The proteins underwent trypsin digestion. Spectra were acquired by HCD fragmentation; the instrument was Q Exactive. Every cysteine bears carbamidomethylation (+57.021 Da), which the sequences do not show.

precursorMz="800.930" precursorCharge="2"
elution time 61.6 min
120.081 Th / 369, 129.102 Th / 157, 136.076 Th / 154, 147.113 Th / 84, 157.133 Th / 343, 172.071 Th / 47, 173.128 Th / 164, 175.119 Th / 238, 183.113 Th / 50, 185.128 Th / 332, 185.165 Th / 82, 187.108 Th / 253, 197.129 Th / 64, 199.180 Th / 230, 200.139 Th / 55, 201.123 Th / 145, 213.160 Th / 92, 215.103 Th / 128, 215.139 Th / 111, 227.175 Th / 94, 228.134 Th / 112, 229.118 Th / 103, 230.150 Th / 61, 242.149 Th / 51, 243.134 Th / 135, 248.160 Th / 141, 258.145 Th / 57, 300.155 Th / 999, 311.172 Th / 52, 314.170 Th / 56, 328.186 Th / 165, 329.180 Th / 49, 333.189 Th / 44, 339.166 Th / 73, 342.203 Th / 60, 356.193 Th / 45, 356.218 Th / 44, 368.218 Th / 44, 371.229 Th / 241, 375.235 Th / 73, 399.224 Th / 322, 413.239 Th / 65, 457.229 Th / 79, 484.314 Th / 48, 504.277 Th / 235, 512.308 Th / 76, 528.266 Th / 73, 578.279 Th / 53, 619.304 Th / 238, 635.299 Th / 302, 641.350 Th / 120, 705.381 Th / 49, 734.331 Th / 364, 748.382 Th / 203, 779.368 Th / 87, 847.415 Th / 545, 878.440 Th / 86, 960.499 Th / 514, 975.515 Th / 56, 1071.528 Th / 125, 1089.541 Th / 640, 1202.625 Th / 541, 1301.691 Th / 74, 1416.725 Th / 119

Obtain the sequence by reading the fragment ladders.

In neutral form, the 2+ precursor at m/z 800.930 has a mass of 1599.845 Da.

y ions in order from the C-terminus, measured from water plus a proton (19.018):
y1 175.119: +156.101 = R
y3 375.235: +200.116 = tentatively L/I + S, or T + V, order unknown
y4 504.277: +129.042 = E
y5 619.304: +115.027 = D
y6 734.331: +115.027 = D
y7 847.415: +113.084 = L/I
y8 960.499: +113.084 = L/I
y9 1089.541: +129.042 = E
y10 1202.625: +113.084 = L/I
y11 1301.691: +99.066 = V
y12 1416.725: +115.034 = D
Remaining mass between the last y ion and MH+: 184.13 = tentatively A + L/I, order unknown

The b-ion series, read from the N-terminus, with a start of 1.007 (one proton):
b2 185.128: +184.121 = tentatively A + L/I, order unknown
b3 300.155: +115.027 = D
b4 399.224: +99.069 = V
b5 512.308: +113.084 = L/I
b6 641.350: +129.042 = E

Combined: (184.121 Da)DVLELLDDE(200.116 Da)R. These steps give only the mass of each gap. L = Leu or Ile.

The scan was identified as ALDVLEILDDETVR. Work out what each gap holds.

184.121 = AL (calculated 184.121)
200.116 = TV (calculated 200.116)
The whole peptide comes to 1599.836 Da, against 1599.845 measured.

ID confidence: near certain
Fragment assignments: 157.133 [a2] | 173.128 [TV-CO internal] | 175.119 [y1] | 183.113 [TV-H2O internal] | 185.128 [b2] | 185.165 [VL-CO internal] | 187.108 [DV-CO internal] | 199.180 [IL-CO internal] | 201.123 [TV internal] | 213.160 [VL internal] | 215.103 [DV internal] | 215.139 [LE-CO internal] | 227.175 [IL internal] | 229.118 [LD internal] | 243.134 [LE internal] | 300.155 [b3] | 328.186 [LDV internal] | 342.203 [VLE internal] | 356.218 [LEI internal] | 371.229 [a4] | 375.235 [y3] | 399.224 [b4] | 457.229 [DVLE internal] | 484.314 [a5] | 504.277 [y4] | 512.308 [b5] | 619.304 [y5] | 641.350 [b6] | 734.331 [y6] | 847.415 [y7] | 960.499 [y8] | 1071.528 [y9-H2O] | 1089.541 [y9] | 1202.625 [y10] | 1301.691 [y11] | 1416.725 [y12]